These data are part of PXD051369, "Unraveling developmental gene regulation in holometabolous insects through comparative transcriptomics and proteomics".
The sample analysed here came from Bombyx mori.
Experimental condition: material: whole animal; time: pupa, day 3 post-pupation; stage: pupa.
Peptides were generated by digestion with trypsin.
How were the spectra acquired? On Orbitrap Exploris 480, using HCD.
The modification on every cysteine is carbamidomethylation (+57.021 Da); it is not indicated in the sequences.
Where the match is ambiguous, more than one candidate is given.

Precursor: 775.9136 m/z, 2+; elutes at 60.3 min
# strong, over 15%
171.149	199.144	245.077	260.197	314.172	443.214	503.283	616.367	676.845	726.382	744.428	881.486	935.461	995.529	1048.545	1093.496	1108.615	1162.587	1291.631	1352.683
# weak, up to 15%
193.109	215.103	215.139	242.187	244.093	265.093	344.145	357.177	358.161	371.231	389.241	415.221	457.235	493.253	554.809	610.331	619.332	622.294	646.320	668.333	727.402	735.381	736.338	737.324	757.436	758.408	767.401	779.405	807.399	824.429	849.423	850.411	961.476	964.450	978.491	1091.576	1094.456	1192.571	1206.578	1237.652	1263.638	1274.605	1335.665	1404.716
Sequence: VVDELNHQINELK
P(correct): 0.99
PTMs: none
Monoisotopic mass: 1549.8100 Da
Mass error: +1.7 ppm
Bond coverage: 12 of 12
Protein: Microtubule-associated protein RP/EB family member 1 (693103, A0A8R2HRI2)
Assignments:
171.149: a2+
199.144: b2+
215.103: int(VD)
242.187: y2-H2O+
244.093: int(NE)
245.077: int(DE)
260.197: y2+
314.172: b3+
344.145: int(VDE)
357.177: int(ELN)
358.161: int(DEL)
371.231: y3-H2O+
389.241: y3+
415.221: a4+
443.214: b4+
493.253: int(LNHQ)
503.283: y4+
554.809: y9++
610.331: y10-H2O++
616.367: y5+
619.332: y10++
646.320: b11++
668.333: y11-NH3++
676.845: y11++
726.382: y12++
727.402: y6-NH3+
744.428: y6+
767.401: p-NH3++
779.405: a7+
807.399: b7+
881.486: y7+
935.461: b8+
995.529: y8+
1048.545: b9+
1108.615: y9+
1162.587: b10+
1237.652: y10+
1263.638: a11+
1274.605: b11-NH3+
1291.631: b11+
1335.665: y11-NH3+
1352.683: y11+
1404.716: b12+